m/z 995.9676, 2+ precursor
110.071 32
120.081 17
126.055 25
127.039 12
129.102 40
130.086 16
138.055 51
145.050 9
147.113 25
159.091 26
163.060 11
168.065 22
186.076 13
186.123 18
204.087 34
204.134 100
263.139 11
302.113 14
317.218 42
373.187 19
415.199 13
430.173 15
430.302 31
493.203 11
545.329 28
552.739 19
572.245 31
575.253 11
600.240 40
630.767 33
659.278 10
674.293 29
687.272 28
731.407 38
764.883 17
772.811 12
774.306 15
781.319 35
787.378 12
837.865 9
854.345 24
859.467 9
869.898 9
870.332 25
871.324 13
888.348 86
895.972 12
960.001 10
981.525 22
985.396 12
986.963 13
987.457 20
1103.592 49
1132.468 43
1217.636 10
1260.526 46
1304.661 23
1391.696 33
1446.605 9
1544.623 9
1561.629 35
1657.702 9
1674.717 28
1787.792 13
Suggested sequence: FGEEHSSNPFQWDLIGK
Chance of being right: 99%
Other candidates: -
Mods: none
Intensity explained: 80%
Cleavages seen: 13 of 16
Species: Bos taurus
Order taken from the database: F1-E4
Matched peaks: y2 (204.134), b8 (888.348), y9 (1103.592), b11 (1260.526), b10 (1132.468), y3 (317.218), b5 (600.240), y1-18 (129.102), y6 (731.407), b13^2 (781.319), b13 (1561.629), b11^2 (630.767), y12 (1391.696), Imm-H (110.071), a5 (572.245), y4 (430.302), int. PFQWD (674.293), y5 (545.329), b6 (687.272), b14 (1674.717), Imm-W (159.091), y1 (147.113), b8-18 (870.332), y11 (1304.661), p-17^2 (987.457), int. PFQ (373.187), y2-18 (186.123), y13^2 (764.883), Imm-F (120.081), y1-17 (130.086), int. QWD (430.173), b7 (774.306), int. WD (302.113), b8-17 (871.324), p-18^2 (986.963), b15 (1787.792), int. WDL (415.199), b13-17^2 (772.811), b9 (985.396), int. PFQWDL (787.378), b9^2 (493.203), a6 (659.278), y10 (1217.636), b14^2 (837.865), b14-17 (1657.702), b12 (1446.605), y7 (859.467)

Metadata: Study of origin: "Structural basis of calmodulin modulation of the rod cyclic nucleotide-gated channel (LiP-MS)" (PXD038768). Species sampled: Bos taurus. Recorded for this sample: material: rod outer segment membranes. Cleaved with trypsin. The spectra come from Orbitrap Exploris 480, and fragmentation was by HCD.